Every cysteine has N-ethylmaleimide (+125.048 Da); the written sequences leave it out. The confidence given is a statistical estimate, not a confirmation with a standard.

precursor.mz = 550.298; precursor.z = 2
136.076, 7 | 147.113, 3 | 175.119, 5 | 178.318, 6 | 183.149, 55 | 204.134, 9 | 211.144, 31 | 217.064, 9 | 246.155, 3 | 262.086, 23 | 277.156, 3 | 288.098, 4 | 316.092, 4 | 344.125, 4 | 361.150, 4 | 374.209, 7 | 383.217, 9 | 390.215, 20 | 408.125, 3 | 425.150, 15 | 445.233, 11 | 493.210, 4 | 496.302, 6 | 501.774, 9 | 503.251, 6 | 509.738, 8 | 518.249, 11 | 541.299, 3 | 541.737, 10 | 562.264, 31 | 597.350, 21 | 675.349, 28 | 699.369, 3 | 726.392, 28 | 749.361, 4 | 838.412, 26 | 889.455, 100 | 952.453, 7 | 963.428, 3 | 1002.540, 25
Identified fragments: 175.119: y1+ +R | 246.155: y2+ +A | 383.217: y3+ +H | 496.302: y4+ +I | 597.350: y5+ +T | 726.392: y6+ +E | 889.455: y7+ +Y | 445.233: y7++ | 1002.540: y8+ +L | 501.774: y8++ | 211.144: b2+ +PL | 374.209: b3+ +Y | 503.251: b4+ +E | 699.369: b6-H2O+ | 183.149: a2+ | 541.299: precursor-H2O++ | 277.156: internal-LY | 136.076: immonium Y
Assignment: PLYETIHAR (99%)
Molecular formula: C50H78N14O14
Calculated monoisotopic mass: 1098.5822 Da
Backbone bonds with an ion: 8 of 8
Specificity: one end was not made by the enzyme

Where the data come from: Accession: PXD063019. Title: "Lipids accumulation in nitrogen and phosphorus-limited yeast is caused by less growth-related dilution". Species listed for the study: Yarrowia lipolytica and Rhodotorula toruloides. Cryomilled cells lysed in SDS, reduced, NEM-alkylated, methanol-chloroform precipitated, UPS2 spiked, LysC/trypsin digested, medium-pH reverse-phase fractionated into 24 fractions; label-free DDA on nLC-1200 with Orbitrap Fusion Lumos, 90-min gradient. Experimental condition: strain: IFO0880; material: cells; method: label-free data-dependent acquisition, Orbitrap Fusion Lumos. Proteins were digested with trypsin. Note that fragmentation was by HCD.